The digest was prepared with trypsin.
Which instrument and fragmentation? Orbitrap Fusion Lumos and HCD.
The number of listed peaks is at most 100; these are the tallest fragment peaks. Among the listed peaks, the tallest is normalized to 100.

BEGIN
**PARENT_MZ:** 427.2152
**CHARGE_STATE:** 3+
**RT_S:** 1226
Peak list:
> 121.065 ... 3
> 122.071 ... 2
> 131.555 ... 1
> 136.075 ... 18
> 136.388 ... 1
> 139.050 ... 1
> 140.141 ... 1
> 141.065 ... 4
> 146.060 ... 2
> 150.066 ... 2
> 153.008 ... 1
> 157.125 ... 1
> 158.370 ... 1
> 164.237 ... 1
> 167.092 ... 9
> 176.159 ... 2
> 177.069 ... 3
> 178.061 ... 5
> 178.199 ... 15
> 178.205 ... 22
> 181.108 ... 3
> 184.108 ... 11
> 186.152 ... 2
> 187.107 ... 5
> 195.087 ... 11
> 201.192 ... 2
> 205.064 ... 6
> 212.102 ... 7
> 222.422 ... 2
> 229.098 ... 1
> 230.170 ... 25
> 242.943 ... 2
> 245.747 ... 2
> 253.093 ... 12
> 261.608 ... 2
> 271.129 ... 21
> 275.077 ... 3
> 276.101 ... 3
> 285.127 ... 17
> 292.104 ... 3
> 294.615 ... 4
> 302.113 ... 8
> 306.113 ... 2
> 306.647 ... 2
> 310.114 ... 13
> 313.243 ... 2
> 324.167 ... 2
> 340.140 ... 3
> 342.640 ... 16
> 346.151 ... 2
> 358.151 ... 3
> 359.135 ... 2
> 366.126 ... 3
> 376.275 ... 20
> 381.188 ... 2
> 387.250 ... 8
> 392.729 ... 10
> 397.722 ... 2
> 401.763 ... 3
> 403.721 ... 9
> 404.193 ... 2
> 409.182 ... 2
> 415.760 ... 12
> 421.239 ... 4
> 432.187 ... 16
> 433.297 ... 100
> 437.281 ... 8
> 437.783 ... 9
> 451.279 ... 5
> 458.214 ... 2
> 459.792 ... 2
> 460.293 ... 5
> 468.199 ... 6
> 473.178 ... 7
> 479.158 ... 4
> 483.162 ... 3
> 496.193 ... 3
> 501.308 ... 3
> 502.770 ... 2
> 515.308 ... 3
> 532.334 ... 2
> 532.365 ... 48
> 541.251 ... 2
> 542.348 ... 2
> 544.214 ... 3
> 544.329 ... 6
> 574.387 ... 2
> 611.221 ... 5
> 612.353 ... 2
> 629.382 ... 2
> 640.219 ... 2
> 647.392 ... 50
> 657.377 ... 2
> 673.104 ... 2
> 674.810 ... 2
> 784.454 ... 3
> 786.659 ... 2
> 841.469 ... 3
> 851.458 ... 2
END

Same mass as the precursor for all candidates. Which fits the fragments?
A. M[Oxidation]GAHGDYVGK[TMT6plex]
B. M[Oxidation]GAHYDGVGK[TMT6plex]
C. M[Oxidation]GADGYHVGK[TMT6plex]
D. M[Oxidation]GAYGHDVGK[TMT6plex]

Choose D, M[Oxidation]GAYGHDVGK[TMT6plex]. Matched fragment ions of the b and y series: 6 for A, 6 for B, 7 for C and 11 for D.

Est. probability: 99%
Fragment matches: {"y1 +K[TMT6plex]": 376.28, "y2 +G": 433.30, "y3 +V": 532.37, "y4 +D": 647.39, "y5 +H": 784.45, "y5++": 392.73, "y6 +G": 841.47, "y6++": 421.24, "y7++ +Y": 502.77, "b2 +M[Oxidation]G": 205.06, "b3 +A": 276.10, "y4-H2O": 629.38, "b2-CH4SO": 141.07, "b3-CH4SO": 212.10, "b5-CH4SO": 432.19, "a2": 177.07, "int(GHD)": 310.11, "int(YGH)": 358.15, "int(GHDV)": 409.18, "int(YGHD)": 473.18, "immonium Y": 136.08, "tag ion": 230.17}